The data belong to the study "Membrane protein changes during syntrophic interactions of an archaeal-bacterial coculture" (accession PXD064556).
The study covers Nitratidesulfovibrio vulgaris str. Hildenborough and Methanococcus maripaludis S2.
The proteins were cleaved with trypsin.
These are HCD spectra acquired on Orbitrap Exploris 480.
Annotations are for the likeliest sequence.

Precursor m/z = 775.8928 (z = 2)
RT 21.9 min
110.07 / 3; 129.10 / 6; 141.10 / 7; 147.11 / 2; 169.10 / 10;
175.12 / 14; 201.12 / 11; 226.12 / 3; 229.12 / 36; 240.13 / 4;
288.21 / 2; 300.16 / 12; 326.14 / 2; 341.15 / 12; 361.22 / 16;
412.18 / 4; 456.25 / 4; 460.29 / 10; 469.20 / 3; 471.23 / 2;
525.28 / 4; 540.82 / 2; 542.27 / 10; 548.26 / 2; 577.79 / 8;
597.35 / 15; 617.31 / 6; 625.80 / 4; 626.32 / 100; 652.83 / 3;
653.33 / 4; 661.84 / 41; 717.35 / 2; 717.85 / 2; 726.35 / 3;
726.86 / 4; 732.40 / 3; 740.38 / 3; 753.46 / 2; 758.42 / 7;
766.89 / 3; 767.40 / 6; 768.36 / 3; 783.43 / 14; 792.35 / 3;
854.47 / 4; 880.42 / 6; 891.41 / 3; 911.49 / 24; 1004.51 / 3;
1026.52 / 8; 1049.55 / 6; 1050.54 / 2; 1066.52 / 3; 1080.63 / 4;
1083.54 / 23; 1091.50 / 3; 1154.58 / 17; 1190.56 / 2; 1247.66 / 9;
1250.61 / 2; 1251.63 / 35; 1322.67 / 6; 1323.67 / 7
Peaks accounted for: y1 = 175.12 | y3 = 361.22 | y4 = 460.29 | y5 = 597.35 | y6 = 783.43 | y7 = 854.47 | y8 = 911.49 | y8(2+) = 456.25 | y9 = 1026.52 | y10 = 1083.54 | y10(2+) = 542.27 | y11 = 1154.58 | y11(2+) = 577.79 | y12 = 1251.63 | y12(2+) = 626.32 | y13 = 1322.67 | y13(2+) = 661.84 | y14(2+) = 726.35 | b2 = 229.12 | b3 = 300.16 | b11 = 1091.50 | b12 = 1190.56 | y10-NH3 = 1066.52 | y12-H2O(2+) = 617.31 | y13-H2O(2+) = 652.83 | y13-NH3(2+) = 653.33 | y14-H2O(2+) = 717.35 | y14-NH3(2+) = 717.85 | a2 = 201.12 | precursor-H2O(2+) = 766.89 | AP-CO internal = 141.10 | AP internal = 169.10 | PAG internal = 226.12 | APA internal = 240.13 | PAGD internal = 341.15 | imm. H = 110.07 | y14(2+) 13C = 726.86 | y13 13C = 1323.67
Peptide call: VEAPAGDGAWHVSVR
Certainty: 0.99
Other candidates: n/a
PTMs: none | Formula: C68H103N21O21 | Calculated monoisotopic mass: 1549.7637 Da | Error: +4.7 ppm | Intensity explained: 84% | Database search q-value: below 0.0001 | Organism: Nitratidesulfovibrio vulgaris | Residues the ladder does not order: S13-V14